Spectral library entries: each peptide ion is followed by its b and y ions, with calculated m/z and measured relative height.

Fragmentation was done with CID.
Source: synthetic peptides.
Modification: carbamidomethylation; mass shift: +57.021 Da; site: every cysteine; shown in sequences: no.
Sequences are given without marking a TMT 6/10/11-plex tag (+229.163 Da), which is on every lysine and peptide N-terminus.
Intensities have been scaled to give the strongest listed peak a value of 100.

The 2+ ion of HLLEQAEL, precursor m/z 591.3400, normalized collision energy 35
261.145	1	y2
332.182	1	y3
361.724	2	b4^2
367.229	2	b1
425.753	24	b5^2
460.240	3	y4
461.271	35	b6^2
480.313	6	b2
525.793	100	b7^2
722.440	9	b4
850.498	9	b5
921.536	10	b6

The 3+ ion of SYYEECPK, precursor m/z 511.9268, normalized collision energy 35
237.168	7	y2^2
317.202	18	b1
376.276	13	y1
381.704	4	y4^2
446.226	2	y5^2
473.328	100	y2
480.266	10	b2
527.757	1	y6^2
609.289	1	y7^2
633.359	29	y3
643.329	11	b3
762.402	4	y4
772.371	7	b4
901.414	8	b5
1061.445	2	b6

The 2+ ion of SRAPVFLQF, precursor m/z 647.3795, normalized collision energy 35
294.145	2	y2
370.734	3	b5^2
444.269	14	b6^2
473.303	3	b2
500.811	25	b7^2
544.340	2	b3
564.840	100	b8^2
740.462	5	b5
750.419	1	y6
821.456	1	y7
887.530	11	b6
1000.614	17	b7
1128.673	1	b8

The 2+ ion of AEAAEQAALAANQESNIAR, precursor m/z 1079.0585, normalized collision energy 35
301.207	1	b1
359.240	2	y3
430.250	29	b2
473.283	11	y4
501.287	23	b3
501.752	2	y9^2
560.315	22	y5
572.324	25	b4
689.358	8	y6
701.367	49	b5
793.400	1	y15^2
817.416	10	y7
829.425	53	b6
864.437	2	y17^2
900.462	60	b7
931.459	27	y8
971.500	100	b8
1002.496	49	y9
1073.533	2	y10
1084.584	24	b9
1155.621	42	b10
1186.617	40	y11
1226.658	17	b11
1257.655	46	y12
1328.692	27	y13
1340.701	7	b12
1456.750	29	y14
1468.759	5	b13
1585.793	15	y15
1597.802	8	b14
1656.830	14	y16
1684.834	2	b15
1727.867	16	y17
1798.877	2	b16
1856.910	6	y18
1911.961	2	b17
1982.998	7	b18

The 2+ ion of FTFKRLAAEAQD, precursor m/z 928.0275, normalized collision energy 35
377.239	3	b1
478.286	3	b2
604.257	3	y6
615.854	1	y9^2
625.355	9	b3
626.403	9	b6^2
661.921	26	b7^2
689.388	10	y10^2
697.440	18	b8^2
717.341	3	y7
739.912	10	y11^2
761.961	100	b9^2
797.479	49	b10^2
861.509	84	b11^2
873.442	6	y8
982.613	4	b4
1138.714	4	b5
1230.700	3	y9
1251.798	1	b6
1322.835	2	b7
1377.769	3	y10
1393.872	1	b8
1478.816	4	y11
1593.952	1	b10

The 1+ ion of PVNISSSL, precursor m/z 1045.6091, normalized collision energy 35
426.291	29	b2
540.334	100	b3
653.418	89	b4
740.450	64	b5
827.482	51	b6
914.514	79	b7

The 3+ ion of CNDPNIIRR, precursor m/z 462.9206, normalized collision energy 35
175.119	4	y1
384.746	100	y6^2
390.201	1	b1
442.259	13	y7^2
444.304	37	y3
499.281	5	y8^2
504.244	1	b2
557.388	3	y4
606.821	7	b8^2
619.271	46	b3

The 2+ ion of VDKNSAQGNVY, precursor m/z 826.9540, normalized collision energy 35
329.239	3	b1
444.266	14	b2
501.803	2	b5^2
537.321	5	b6^2
601.351	21	b7^2
629.861	5	b8^2
651.310	1	y6
686.883	100	b9^2
736.417	54	b10^2
738.342	2	y7
801.523	3	b3
915.566	2	b4
1002.598	2	b5
1073.635	5	b6
1201.694	2	b7
1209.642	11	y9
1324.669	3	y10

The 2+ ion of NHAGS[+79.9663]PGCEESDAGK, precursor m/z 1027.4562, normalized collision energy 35
344.213	4	b1
376.276	3	y1
433.297	5	y2
481.272	6	b2
504.334	31	y3
552.309	9	b3
609.331	6	b4
610.242	2	b9^2
619.361	7	y4
706.393	10	y5
723.294	2	y11^2
775.793	2	b12^2
776.329	3	b5
835.436	9	y6
855.853	5	y14^2
930.403	7	b7
964.478	30	y7
1090.434	1	b8
1124.509	2	y8
1219.476	4	b9
1278.583	100	y10
1348.519	6	b10
1435.551	2	b11
1502.603	3	y12
1550.578	15	b12
1573.640	3	y13
1621.615	2	b13
1710.699	2	y14

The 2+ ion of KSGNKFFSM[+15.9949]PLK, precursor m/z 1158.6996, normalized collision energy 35
376.276	31	y1
586.413	100	y3
587.428	59	b1
674.460	13	b2
675.429	16	b6^2
731.482	7	b3
733.448	12	y4
736.441	4	y8^2
748.963	12	b7^2
792.479	30	b8^2
793.462	2	y9^2
820.480	14	y5
821.973	3	y10^2
845.525	21	b4
865.997	27	b9^2
914.523	3	b10^2
967.548	13	y6
971.065	52	b11^2
1114.617	23	y7
1202.782	25	b5
1349.851	33	b6
1471.875	5	y8
1496.919	44	b7
1583.951	38	b8
1585.918	4	y9
1642.939	4	y10
1729.971	22	y11
1730.987	38	b9
1941.124	16	b11

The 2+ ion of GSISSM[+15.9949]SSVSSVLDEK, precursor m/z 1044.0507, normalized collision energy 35
374.224	12	b2
376.276	42	y1
487.308	28	b3
505.318	100	y2
553.319	2	y8^2
574.340	15	b4
596.835	2	y9^2
620.345	20	y3
640.351	3	y10^2
661.372	10	b5
713.868	3	y11^2
733.429	35	y4
757.385	3	y12^2
808.407	10	b6
832.498	18	y5
857.443	2	y14^2
895.439	12	b7
900.959	37	y15^2
919.530	32	y6
982.471	15	b8
1006.562	53	y7
1081.540	13	b9
1105.630	13	y8
1168.572	8	b10
1192.662	18	y9
1255.604	8	b11
1279.694	20	y10
1354.672	12	b12
1426.730	5	y11
1467.756	10	b13
1513.762	10	y12
1582.783	62	b14
1600.794	10	y13
1711.826	13	b15
1713.878	3	y14

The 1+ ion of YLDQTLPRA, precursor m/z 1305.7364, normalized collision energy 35
393.234	2	b1
456.293	2	y4
506.318	3	b2
557.341	3	y5
621.345	28	b3
685.399	100	y6
749.403	22	b4
800.426	4	y7
850.451	25	b5
913.510	2	y8
963.535	39	b6
1060.588	2	b7
1216.689	34	b8

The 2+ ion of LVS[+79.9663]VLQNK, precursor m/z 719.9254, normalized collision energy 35
343.254	43	b1
376.276	100	y1
415.768	3	y5^2
442.323	45	b2
490.319	41	y2
499.268	5	y6^2
548.802	3	y7^2
609.321	13	b3
618.377	59	y3
708.389	13	b4
731.461	54	y4
821.474	21	b5
830.530	68	y5
949.532	19	b6
997.528	30	y6
1063.575	14	b7
1096.596	10	y7

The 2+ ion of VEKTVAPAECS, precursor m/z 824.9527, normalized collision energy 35
266.081	3	y2
329.239	6	b1
395.123	2	y3
458.281	24	b2
508.331	25	b5^2
543.850	59	b6^2
563.213	48	y5
592.376	10	b7^2
596.316	2	y9^2
627.895	31	b8^2
634.250	20	y6
660.837	4	y10^2
692.416	60	b9^2
733.319	11	y7
772.431	46	b10^2
815.539	32	b3
916.587	11	b4
1015.655	51	b5
1086.692	100	b6
1183.745	1	b7
1191.624	5	y9
1254.782	6	b8
1320.667	7	y10
1383.825	6	b9